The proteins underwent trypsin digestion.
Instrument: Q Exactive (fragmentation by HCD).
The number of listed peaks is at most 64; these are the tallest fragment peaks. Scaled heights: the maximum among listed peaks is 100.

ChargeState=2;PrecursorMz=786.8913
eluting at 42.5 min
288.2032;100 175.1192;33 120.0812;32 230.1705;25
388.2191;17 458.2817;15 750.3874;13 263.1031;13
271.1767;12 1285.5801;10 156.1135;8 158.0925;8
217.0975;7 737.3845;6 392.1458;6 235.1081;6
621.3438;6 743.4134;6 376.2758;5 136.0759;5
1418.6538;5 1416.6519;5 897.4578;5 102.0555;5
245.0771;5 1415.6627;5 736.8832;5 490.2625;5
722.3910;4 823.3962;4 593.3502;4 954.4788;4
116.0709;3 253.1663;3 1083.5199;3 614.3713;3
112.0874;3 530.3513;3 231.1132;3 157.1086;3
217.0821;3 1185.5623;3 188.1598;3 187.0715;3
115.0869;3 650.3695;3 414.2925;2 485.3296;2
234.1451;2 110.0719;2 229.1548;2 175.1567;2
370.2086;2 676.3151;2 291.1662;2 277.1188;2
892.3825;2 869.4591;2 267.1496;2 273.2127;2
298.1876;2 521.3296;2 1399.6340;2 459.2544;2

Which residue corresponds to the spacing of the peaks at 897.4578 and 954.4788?
Taking the difference yields 57.0210, in agreement with glycine (G), residue mass 57.0215.

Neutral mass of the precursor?
From (m/z − 1.00728) × 2 we get 1571.768 Da.

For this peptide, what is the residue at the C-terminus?
Arginine (R)

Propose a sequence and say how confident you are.
(tmt)-K(succ)YEFGESDLR (90%)

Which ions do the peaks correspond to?
immonium E 102.0555; immonium R-NH3 112.0874; immonium F 120.0812; immonium Y 136.0759; y(1)-H2O 157.1086; y(1)-NH3 158.0925; y(1) 175.1192; int(GE) 187.0715; int(ES) 217.0821; intact tag 230.1705; y(2)-NH3 271.1767; int(EF) 277.1188; y(2) 288.2032; b(1) 458.2817; y(4) 490.2625; a(2) 593.3502; b(2) 621.3438; a(3) 722.3910; b(3) 750.3874; y(7) 823.3962; a(4) 869.4591; b(4) 897.4578; b(5) 954.4788; b(6) 1083.5199; b(8) 1285.5801

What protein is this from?
Cytoplasmic dynein 1 heavy chain 1 (Dync1h1, Q9JHU4), residues 4202 to 4211.

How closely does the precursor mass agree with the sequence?
The computed m/z is 786.8908; the error is therefore +0.6 ppm.